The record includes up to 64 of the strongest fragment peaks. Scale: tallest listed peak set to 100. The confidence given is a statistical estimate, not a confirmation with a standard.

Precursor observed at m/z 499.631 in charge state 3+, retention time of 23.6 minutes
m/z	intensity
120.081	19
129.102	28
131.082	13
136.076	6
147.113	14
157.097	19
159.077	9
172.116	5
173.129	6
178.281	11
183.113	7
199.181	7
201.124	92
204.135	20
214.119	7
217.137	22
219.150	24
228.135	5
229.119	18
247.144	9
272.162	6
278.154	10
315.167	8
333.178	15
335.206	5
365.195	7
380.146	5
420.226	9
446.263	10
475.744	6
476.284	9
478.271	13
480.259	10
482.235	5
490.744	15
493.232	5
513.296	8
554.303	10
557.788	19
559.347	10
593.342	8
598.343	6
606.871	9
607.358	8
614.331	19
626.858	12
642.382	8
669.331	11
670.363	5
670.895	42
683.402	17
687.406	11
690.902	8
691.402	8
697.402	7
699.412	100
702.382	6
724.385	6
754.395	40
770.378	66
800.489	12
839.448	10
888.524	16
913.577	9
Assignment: VGGAGNKIIQLIEGK
ID confidence: firm
PTMs: none | Backbone bonds with an ion: 12 of 14 | Source protein: 3'(2'),5'-bisphosphate nucleotidase 1 (Bpnt1, Q9Z0S1) | Position in protein: 218-232 | Precursor neutral mass: 1495.871 Da
Fragment matches: 699.412: y14++ | 670.895: y13++ | 129.102: a2 | 204.135: y2 | 157.097: b2 | 333.178: y3 | 147.113: y1 | 800.489: y7 | 687.406: y6 | 559.347: y5 | 446.263: y4 | 913.577: y8 | 606.871: y11++ | 691.402: y14-NH3++ M+1 | 690.902: y14-NH3++ | 315.167: y3-H2O | 697.402: b8 | 214.119: b3 | 335.206: y6-H2O++

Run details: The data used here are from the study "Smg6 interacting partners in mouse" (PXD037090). Biological source: Mus musculus. Recorded for this sample: material: chromatoid body from testis; genotype: control (Smg6 floxed, Ngn3-Cre negative); extract: DDX4 immunoprecipitation (chromatoid body isolation). The digest was prepared with trypsin. The instrument was LTQ Orbitrap Elite, and the fragmentation method was HCD.